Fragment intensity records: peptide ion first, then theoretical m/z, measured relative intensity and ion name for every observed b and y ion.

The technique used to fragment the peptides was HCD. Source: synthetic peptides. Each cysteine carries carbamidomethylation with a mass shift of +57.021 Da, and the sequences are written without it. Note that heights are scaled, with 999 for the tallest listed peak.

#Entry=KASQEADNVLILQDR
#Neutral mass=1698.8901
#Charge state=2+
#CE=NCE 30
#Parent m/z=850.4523
mass/charge, abundance, ion
531.289, 999, y4
757.457, 799, y6
1156.632, 749, y10
970.568, 699, y8
644.373, 579, y5
175.119, 569, y1
1085.595, 490, y9
1285.675, 450, y11
730.337, 400, b7
418.204, 380, y3
856.525, 300, y7
943.448, 250, b9
200.139, 240, b2
1169.616, 220, b11
544.273, 210, b5
1056.532, 190, b10
1500.765, 180, y13
290.146, 170, y2
287.171, 150, b3
615.310, 150, b6
1413.733, 120, y12
415.230, 90, b4
844.380, 80, b8
1282.700, 80, b12
1571.802, 80, y14
1525.786, 40, b14
750.886, 30, y13²⁺
786.405, 30, y14²⁺
472.228, 20, b9²⁺
707.370, 20, y12²⁺

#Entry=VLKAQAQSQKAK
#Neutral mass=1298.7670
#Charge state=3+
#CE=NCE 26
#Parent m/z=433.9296
mass/charge, abundance, ion
544.315, 999, y10²⁺
600.857, 579, y11²⁺
480.267, 200, y9²⁺
561.336, 190, y5
213.160, 130, b2
147.113, 60, y1
689.394, 40, y6
218.150, 30, y2
380.719, 30, y7²⁺
577.338, 30, b11²⁺
760.431, 30, y7
959.527, 30, y9
281.171, 20, y5²⁺
306.197, 20, b6²⁺
346.245, 20, y3
370.227, 20, b7²⁺
444.749, 20, y8²⁺
474.303, 20, y4
540.350, 20, b5
345.201, 10, y6²⁺

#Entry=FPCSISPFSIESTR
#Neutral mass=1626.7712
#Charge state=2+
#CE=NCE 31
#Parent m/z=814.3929
mass/charge, abundance, ion
1023.511, 999, y9
936.479, 909, y8
1223.627, 400, y11
740.859, 390, y13²⁺
1383.657, 300, y12
1136.595, 240, y10
405.159, 170, b3
245.128, 110, b2
692.332, 110, y12²⁺
363.199, 80, y3
839.426, 60, y7
605.275, 50, b5
175.119, 40, y1
468.743, 30, y8²⁺
1480.710, 20, y13

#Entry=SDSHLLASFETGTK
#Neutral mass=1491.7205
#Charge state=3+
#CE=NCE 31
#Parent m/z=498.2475
mass/charge, abundance, ion
535.272, 999, y5
406.230, 859, y4
540.241, 709, b5
682.341, 649, y6
769.373, 639, y7
653.325, 569, b6
724.362, 400, b7
305.182, 340, y3
840.410, 340, y8
427.157, 330, b4
811.394, 230, b8
147.113, 150, y1
248.160, 140, y2
341.674, 140, y6²⁺
953.494, 110, y9
203.066, 100, b2
1066.578, 80, y10
645.838, 60, y12²⁺
703.352, 60, y13²⁺
327.166, 50, b6²⁺
270.624, 40, b5²⁺
385.190, 40, y7²⁺
602.322, 40, y11²⁺
203.618, 30, y4²⁺
362.685, 30, b7²⁺
958.463, 20, b9
1087.505, 10, b10

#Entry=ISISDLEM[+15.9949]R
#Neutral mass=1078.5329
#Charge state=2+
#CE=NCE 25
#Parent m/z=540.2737
mass/charge, abundance, ion
766.340, 999, y6
201.123, 659, b2
879.424, 519, y7
440.216, 490, y7²⁺
966.456, 460, y8
679.308, 290, y5
564.281, 150, y4
451.197, 140, y3
401.239, 80, b4
483.732, 80, y8²⁺
322.154, 70, y2
314.207, 50, b3
516.266, 40, b5
175.119, 30, y1
383.674, 20, y6²⁺

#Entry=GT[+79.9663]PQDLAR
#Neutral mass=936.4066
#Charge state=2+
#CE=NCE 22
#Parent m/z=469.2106
mass/charge, abundance, ion
350.193, 999, y6²⁺
699.378, 230, y6
239.043, 80, b2
474.267, 60, y4
602.326, 40, y5
359.240, 30, y3
175.119, 20, y1
246.156, 20, y2

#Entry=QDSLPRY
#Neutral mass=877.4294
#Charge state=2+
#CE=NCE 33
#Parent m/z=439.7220
mass/charge, abundance, ion
435.235, 999, y3
635.351, 420, y5
349.185, 260, b6²⁺
548.319, 190, y4
750.378, 140, y6
182.081, 90, y1
338.182, 80, y2
274.663, 60, y4²⁺
244.093, 40, b2
331.125, 10, b3

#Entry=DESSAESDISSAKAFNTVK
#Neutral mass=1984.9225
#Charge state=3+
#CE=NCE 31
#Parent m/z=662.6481
mass/charge, abundance, ion
784.402, 999, y15²⁺
871.434, 622, y17²⁺
245.077, 603, b2
748.883, 434, y14²⁺
684.362, 358, y13²⁺
827.918, 358, y16²⁺
1052.573, 302, y10
147.113, 283, y1
332.109, 151, b3
965.541, 132, y9
526.790, 113, y10²⁺
583.332, 113, y11²⁺
807.472, 94, y7
679.377, 75, y6
1367.717, 75, y13
461.272, 57, y4
347.229, 38, y3
1280.684, 38, y12

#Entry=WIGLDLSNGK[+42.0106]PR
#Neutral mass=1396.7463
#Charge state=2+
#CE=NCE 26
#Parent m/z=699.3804
mass/charge, abundance, ion
1098.590, 999, y10
272.172, 699, y2
928.485, 290, y8
700.374, 280, y6
300.171, 190, b2
813.458, 190, y7
613.342, 110, y5
357.192, 100, b3
1041.569, 80, y9
442.277, 60, y3
606.341, 60, y11²⁺
1211.674, 60, y11
499.299, 50, y4
585.303, 50, b5
698.387, 40, b6
470.276, 20, b4
549.799, 20, y10²⁺

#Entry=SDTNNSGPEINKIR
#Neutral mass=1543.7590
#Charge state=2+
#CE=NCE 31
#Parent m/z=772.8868
mass/charge, abundance, ion
926.542, 999, y8
671.857, 849, y12²⁺
869.520, 779, y7
1013.574, 679, y9
175.119, 420, y1
530.341, 390, y4
1127.617, 370, y10
288.203, 320, y2
621.333, 250, y11²⁺
643.425, 230, y5
564.312, 150, y10²⁺
203.066, 140, b2
619.232, 130, b6
304.114, 120, b3
532.200, 120, b5
416.298, 100, y3
729.371, 100, y13²⁺
418.157, 90, b4
507.291, 90, y9²⁺
1241.660, 80, y11
1370.655, 80, b13
463.775, 70, y8²⁺
435.264, 30, y7²⁺

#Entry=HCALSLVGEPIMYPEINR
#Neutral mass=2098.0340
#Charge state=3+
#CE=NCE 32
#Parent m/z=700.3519
mass/charge, abundance, ion
628.341, 999, y5
922.445, 849, y7
791.405, 659, y6
967.467, 659, b9
1132.582, 569, y9
682.334, 490, b6
781.403, 330, b7
838.424, 210, b8
314.674, 190, y5²⁺
1035.529, 190, y8
566.795, 180, y9²⁺
569.250, 140, b5
482.218, 130, b4
298.097, 90, b2
402.246, 90, y3
532.763, 90, b10²⁺
175.119, 80, y1
369.134, 80, b3
1177.603, 80, b11
391.205, 70, b7²⁺
419.716, 70, b8²⁺
531.289, 60, y4
396.206, 50, y6²⁺
1318.646, 50, y11
1308.644, 40, b12
289.162, 30, y2
484.237, 30, b9²⁺
589.305, 30, b11²⁺
285.129, 20, b5²⁺
341.671, 20, b6²⁺
1064.519, 10, b10
1261.625, 10, y10

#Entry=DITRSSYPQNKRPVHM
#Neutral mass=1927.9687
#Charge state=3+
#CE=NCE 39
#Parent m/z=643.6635
mass/charge, abundance, ion
823.394, 999, b7
287.117, 650, y2
660.331, 539, b6
881.477, 317, y7
821.937, 254, b14²⁺
150.058, 222, y1
553.798, 206, y9²⁺
723.876, 190, b12²⁺
483.238, 159, y4
229.118, 143, b2
639.340, 143, y5
767.435, 143, y6
1106.589, 143, y9
573.299, 111, b5
1009.536, 111, y8
486.267, 95, b4
772.402, 95, b13²⁺
890.466, 95, b15²⁺
1048.506, 79, b9
800.412, 63, y13²⁺
850.936, 63, y14²⁺
1162.549, 48, b10
330.166, 32, b3
386.186, 32, y3
441.242, 32, y7²⁺
635.330, 32, y10²⁺
722.362, 32, y12²⁺
384.221, 16, y6²⁺
412.201, 16, b7²⁺
460.727, 16, b8²⁺

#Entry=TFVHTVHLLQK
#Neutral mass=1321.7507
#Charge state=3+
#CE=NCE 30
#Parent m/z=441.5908
mass/charge, abundance, ion
488.290, 999, y8²⁺
838.515, 533, y7
249.123, 511, b2
537.825, 466, y9²⁺
147.113, 311, y1
501.340, 266, y4
638.398, 266, y5
388.255, 244, y3
275.171, 200, y2
411.716, 200, b7²⁺
319.703, 155, y5²⁺
611.359, 155, y10²⁺
737.467, 155, y6
468.259, 111, b8²⁺
822.426, 111, b7
419.761, 89, y7²⁺
975.573, 44, y8
586.298, 22, b5
685.367, 22, b6

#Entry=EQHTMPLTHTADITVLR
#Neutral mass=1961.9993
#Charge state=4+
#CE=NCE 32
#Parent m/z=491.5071
mass/charge, abundance, ion
387.271, 999, y3
488.319, 859, y4
288.203, 739, y2
681.809, 440, b12²⁺
175.119, 320, y1
668.883, 280, y12²⁺
496.215, 170, b4
395.167, 130, b3
888.515, 130, y8
563.814, 100, y10²⁺
787.467, 100, y7
601.403, 90, y5
244.663, 80, y4²⁺
627.255, 80, b5
716.430, 80, y6
513.291, 70, y9²⁺
446.258, 60, y12³⁺
194.139, 50, y3²⁺
1025.574, 50, y9
538.253, 40, b9²⁺
588.777, 40, b10²⁺
620.356, 40, y11²⁺
738.351, 40, b13²⁺
624.296, 30, b11²⁺
1126.621, 30, y10
248.611, 20, b4²⁺
258.108, 20, b2
314.131, 20, b5²⁺
938.440, 10, b8